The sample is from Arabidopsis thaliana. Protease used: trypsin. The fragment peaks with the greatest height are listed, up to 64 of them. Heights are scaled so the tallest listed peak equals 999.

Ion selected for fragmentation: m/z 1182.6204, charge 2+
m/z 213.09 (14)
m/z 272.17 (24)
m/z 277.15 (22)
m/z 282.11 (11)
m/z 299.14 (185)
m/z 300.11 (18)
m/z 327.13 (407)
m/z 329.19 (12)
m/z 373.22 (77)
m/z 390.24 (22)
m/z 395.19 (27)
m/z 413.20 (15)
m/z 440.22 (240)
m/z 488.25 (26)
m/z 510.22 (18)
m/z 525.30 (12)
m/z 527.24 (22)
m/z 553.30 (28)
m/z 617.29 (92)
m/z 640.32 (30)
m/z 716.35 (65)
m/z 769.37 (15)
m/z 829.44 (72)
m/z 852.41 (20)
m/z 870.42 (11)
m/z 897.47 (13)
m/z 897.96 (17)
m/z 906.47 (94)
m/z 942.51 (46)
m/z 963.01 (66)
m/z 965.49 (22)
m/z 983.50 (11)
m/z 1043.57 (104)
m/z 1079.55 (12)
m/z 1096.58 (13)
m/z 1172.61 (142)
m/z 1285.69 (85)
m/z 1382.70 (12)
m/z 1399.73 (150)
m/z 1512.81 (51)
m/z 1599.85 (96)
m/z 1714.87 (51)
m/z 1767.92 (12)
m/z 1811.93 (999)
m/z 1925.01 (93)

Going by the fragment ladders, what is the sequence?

Charge 2+ and m/z 1182.6204 put the neutral mass of the precursor at 2363.226 Da.

From a start of water plus a proton (19.018), the y ions read from the C-terminal end:
y2 272.17: +253.15 = perhaps P + R (order unknown)
y3 373.22: +101.05 = T
y4 488.25: +115.03 = D
y5 617.29: +129.04 = E
y6 716.35: +99.06 = V
y7 829.44: +113.09 = L/I
y8 942.51: +113.07 = L/I
y9 1043.57: +101.06 = T
y10 1172.61: +129.04 = E
y11 1285.69: +113.08 = L/I
y12 1399.73: +114.04 = N
y13 1512.81: +113.08 = L/I
y14 1599.85: +87.04 = S
y15 1714.87: +115.02 = D
y16 1811.93: +97.06 = P
y17 1925.01: +113.08 = L/I
Gap from the last y ion to MH+: 439.22 = an unresolved gap

Here is the b series, read from the N-terminus and starting from a proton (1.007):
b2 327.13: +326.12 = tentatively Y + Y
b3 440.22: +113.09 = L/I
b4 553.30: +113.08 = L/I
b? 852.41: +299.11 = an unresolved gap
b? 965.49: +113.08 = L/I

Result: (326.12 Da)LLPDSLNLETLLVEDT(253.15 Da), incomplete where a mass is shown. I and L are not distinguished.

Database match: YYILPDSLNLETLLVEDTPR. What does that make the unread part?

YY accounts for the 326.12 gap (calc. 326.127).
PR accounts for the 253.15 gap (calc. 253.154).
Peptide mass: 2363.226 Da (calculated).

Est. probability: 99%
Peak identities: 272.17 [y2], 373.22 [y3], 488.25 [y4], 617.29 [y5], 716.35 [y6], 829.44 [y7], 942.51 [y8], 1043.57 [y9], 1172.61 [y10], 1285.69 [y11], 1399.73 [y12], 1512.81 [y13], 1599.85 [y14], 1714.87 [y15], 1811.93 [y16], 906.47 [y16(2+)], 1925.01 [y17], 963.01 [y17(2+)], 327.13 [b2], 440.22 [b3], 553.30 [b4], 852.41 [b7], 965.49 [b8], 1382.70 [y12-NH3], 897.47 [y16-H2O(2+)], 897.96 [y16-NH3(2+)], 299.14 [a2], 525.30 [a4], 213.09 [PD internal], 277.15 [YI internal], 390.24 [YIL internal], 413.20 [LPDS internal], 527.24 [PDSLN internal], 640.32 [PDSLNL internal]